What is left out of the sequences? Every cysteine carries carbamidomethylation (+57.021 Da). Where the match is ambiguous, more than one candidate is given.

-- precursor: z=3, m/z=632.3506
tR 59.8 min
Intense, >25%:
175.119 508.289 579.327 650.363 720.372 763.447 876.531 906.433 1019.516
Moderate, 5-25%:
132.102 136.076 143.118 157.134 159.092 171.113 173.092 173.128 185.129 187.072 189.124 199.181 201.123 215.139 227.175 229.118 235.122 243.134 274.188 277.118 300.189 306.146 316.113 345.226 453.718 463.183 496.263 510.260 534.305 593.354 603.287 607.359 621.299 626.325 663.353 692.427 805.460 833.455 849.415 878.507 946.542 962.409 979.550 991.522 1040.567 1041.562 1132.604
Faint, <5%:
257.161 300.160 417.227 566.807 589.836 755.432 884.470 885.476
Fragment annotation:
| m/z | ion |
|---|---|
| 175.119 | y1 +R |
| 274.188 | y2 +V |
| 345.226 | y3 +A |
| 508.289 | y4 +Y |
| 579.327 | y5 +A |
| 650.363 | y6 +A |
| 763.447 | y7 +I |
| 876.531 | y8 +I |
| 187.072 | b2 +AD |
| 621.299 | b6 |
| 720.372 | b7 +V |
| 849.415 | b8 +E |
| 906.433 | b9 +G |
| 453.718 | b9²⁺ |
| 1019.516 | b10 +I |
| 510.260 | b10²⁺ |
| 1132.604 | b11 +I |
| 566.807 | b11²⁺ |
| 257.161 | y2-NH3 |
| 603.287 | b6-H2O |
| 991.522 | a10 |
| 143.118 | GI-CO internal |
| 157.134 | IA-CO internal |
| 171.113 | GI internal |
| 173.128 | SL-CO internal |
| 185.129 | IA internal |
| 199.181 | II-CO internal |
| 201.123 | SL internal |
| 227.175 | II internal |
| 229.118 | VE internal |
| 235.122 | PH internal |
| 306.146 | AAY internal |
| 534.305 | PHSLV internal |
| 136.076 | imm. Y |
Rank 1: ADPHSLVEGIIIAAYAVR (almost certain, 99%)
Modifications: none; Calculated mass: 1894.0312 Da; Precursor error: -0.7 ppm; Observed mass: 1894.030 Da; Stretches of unproven order: A1-D2, P3-L6

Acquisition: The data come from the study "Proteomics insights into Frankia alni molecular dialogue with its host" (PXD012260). This sample is of Frankia alni ACN14a origin. Sample conditions: strain: ACN14a. The peptides come from proteins digested with trypsin. Spectra were acquired on Q Exactive.